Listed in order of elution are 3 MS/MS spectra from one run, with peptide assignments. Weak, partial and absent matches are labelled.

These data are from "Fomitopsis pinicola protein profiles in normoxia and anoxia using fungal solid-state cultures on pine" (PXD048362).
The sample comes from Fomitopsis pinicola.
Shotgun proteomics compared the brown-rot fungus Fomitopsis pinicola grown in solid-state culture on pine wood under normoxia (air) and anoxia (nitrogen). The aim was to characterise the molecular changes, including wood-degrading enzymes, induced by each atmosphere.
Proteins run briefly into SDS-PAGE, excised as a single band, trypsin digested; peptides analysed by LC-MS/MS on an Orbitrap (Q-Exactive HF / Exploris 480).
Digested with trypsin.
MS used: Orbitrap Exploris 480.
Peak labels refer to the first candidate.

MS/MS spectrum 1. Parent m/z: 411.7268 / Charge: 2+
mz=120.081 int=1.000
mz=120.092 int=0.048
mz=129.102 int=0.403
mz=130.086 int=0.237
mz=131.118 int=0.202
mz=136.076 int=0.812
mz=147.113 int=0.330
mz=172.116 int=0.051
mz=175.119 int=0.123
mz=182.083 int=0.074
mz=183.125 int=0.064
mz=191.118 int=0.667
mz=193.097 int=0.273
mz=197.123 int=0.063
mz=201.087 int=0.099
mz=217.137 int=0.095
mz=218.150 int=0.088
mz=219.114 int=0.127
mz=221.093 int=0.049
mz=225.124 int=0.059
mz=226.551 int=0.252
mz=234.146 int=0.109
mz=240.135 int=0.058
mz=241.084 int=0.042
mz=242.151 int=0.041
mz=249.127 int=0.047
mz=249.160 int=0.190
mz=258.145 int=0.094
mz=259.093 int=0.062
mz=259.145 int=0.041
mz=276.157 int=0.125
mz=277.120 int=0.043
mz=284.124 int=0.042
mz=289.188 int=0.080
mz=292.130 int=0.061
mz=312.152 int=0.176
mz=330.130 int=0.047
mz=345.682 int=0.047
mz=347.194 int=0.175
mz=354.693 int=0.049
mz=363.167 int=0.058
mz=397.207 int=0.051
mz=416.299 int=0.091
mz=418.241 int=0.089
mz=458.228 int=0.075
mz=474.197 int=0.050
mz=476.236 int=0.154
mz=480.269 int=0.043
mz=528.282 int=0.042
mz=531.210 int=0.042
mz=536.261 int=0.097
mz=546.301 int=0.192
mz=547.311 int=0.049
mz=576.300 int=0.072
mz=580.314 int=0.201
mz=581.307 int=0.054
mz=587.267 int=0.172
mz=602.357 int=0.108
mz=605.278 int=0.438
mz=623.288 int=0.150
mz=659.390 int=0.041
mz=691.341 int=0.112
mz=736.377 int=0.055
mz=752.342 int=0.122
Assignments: none made
Putative peptide: no reliable match

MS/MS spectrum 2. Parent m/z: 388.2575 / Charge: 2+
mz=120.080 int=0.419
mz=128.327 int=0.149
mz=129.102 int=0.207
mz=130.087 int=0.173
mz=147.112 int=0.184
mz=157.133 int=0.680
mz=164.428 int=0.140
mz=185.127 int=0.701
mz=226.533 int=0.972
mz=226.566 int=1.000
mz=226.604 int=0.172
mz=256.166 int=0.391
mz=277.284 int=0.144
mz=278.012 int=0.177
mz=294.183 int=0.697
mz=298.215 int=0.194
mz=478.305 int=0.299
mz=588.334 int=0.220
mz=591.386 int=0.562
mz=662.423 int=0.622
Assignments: y1 at 147.112; y2 at 294.183; y4 at 478.305; y5 at 591.386; y6 at 662.423; b2 at 185.127; b3 at 298.215; y1-H2O at 129.102; y1-NH3 at 130.087; a2 at 157.133; internal AIA at 256.166; Imm-F at 120.080
Putative peptide: IAIALFK - strong
Explained intensity: 63%
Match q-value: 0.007
Protein: Cobalamin-independent methionine synthase MetE C-terminal/archaeal domain-containing protein (FOMPIDRAFT_1024052, S8FE31)

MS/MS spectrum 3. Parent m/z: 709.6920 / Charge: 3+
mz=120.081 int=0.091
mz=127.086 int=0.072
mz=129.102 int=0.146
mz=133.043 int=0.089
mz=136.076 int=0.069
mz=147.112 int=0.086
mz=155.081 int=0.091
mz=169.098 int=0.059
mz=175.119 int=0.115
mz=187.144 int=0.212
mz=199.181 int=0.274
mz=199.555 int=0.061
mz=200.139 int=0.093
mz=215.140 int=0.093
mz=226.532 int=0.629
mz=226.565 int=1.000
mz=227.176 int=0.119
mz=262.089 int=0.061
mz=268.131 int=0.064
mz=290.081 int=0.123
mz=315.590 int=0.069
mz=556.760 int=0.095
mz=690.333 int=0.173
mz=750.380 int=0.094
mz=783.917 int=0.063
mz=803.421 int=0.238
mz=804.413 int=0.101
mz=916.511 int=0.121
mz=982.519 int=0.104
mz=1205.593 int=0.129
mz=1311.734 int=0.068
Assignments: none made
Putative peptide: unknown